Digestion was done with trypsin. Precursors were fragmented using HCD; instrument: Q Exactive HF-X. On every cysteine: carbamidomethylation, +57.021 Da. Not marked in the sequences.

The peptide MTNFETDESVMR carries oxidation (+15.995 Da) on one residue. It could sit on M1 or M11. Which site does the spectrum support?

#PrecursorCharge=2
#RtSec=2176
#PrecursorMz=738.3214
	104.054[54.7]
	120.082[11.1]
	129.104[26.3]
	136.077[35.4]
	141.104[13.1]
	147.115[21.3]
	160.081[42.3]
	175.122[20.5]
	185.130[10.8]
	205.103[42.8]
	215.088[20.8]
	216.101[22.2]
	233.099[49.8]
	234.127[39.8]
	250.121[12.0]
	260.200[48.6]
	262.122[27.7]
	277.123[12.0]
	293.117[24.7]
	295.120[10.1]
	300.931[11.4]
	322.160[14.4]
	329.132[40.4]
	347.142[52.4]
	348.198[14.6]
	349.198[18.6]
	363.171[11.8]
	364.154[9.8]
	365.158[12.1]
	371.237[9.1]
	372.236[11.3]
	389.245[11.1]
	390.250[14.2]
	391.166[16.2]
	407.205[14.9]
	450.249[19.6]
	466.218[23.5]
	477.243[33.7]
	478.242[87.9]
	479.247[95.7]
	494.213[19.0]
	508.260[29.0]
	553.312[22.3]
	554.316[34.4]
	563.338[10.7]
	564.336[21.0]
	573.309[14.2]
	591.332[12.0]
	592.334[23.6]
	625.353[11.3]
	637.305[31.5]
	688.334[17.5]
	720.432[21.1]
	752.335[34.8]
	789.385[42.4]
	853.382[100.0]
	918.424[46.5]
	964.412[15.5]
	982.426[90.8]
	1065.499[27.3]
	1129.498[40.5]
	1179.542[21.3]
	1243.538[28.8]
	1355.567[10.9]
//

The peptide is MTNFETDESVM(+15.99)R; the site is M11. Placement on M11 fits b3 at 347.142, y7 at 853.382 and y8 at 982.426; placement on M1 does not.

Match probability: 0.99
Matched peaks:
104.054: Imm-M
120.082: Imm-F
175.122: y1
205.103: a2
215.088: b2-H2O
233.099: b2
322.160: y2
329.132: b3-H2O
347.142: b3
363.171: int. TNF
391.166: int. NFE
466.218: a4
494.213: b4
508.260: y4
573.309: y5-CH4SO
637.305: y5
688.334: y6-CH4SO
752.335: y6
789.385: y7-CH4SO
853.382: y7
918.424: y8-CH4SO
964.412: y8-H2O
982.426: y8
1065.499: y9-CH4SO
1129.498: y9
1179.542: y10-CH4SO
1243.538: y10